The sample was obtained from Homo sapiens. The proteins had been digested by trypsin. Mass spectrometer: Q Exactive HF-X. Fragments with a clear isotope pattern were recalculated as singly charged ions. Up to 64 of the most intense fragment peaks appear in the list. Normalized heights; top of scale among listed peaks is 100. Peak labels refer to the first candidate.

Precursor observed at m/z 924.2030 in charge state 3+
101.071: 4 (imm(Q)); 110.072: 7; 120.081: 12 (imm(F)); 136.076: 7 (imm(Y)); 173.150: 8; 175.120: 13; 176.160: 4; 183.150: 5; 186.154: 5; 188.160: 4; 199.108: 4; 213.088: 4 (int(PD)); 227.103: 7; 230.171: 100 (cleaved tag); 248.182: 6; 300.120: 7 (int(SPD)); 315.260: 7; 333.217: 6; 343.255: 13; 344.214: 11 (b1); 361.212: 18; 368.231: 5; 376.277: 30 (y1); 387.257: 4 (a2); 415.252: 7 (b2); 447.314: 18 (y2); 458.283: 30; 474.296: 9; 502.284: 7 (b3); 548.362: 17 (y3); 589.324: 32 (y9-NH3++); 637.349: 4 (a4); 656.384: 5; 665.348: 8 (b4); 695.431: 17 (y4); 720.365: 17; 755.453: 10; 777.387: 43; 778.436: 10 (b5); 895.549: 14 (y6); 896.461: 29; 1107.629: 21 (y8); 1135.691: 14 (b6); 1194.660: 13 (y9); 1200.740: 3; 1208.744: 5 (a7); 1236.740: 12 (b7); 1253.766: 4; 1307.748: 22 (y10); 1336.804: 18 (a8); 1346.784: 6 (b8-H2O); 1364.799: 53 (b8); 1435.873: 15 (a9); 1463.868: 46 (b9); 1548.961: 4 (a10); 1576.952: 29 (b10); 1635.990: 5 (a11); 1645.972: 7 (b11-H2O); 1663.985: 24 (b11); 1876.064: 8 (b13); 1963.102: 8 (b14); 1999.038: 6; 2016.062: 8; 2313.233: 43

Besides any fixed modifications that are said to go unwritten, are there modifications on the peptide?
Yes. The peptide carries the following: a TMT 6/10/11-plex tag on the N-terminus, a TMT 6/10/11-plex tag on K6 and a TMT 6/10/11-plex tag on K19.

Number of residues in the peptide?
Peptide length = 19 residues.

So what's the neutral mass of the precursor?
Mass (neutral) 2769.587 Da, computed as (m/z − 1.00728) × 3.

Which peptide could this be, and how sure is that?
[+229.1629]-NASYLK[+229.1629]TQVLSPDSLFTAK[+229.1629] (99%)

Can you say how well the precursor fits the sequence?
Calculated m/z 924.2034 implies an error of -0.5 ppm.

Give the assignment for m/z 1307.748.
The peak at m/z 1307.748 is the ion y10, which here means the last 10 residues (LSPDSLFTAK), charge 1+.

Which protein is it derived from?
Afadin (AFDN, P55196), residues 1711 to 1729.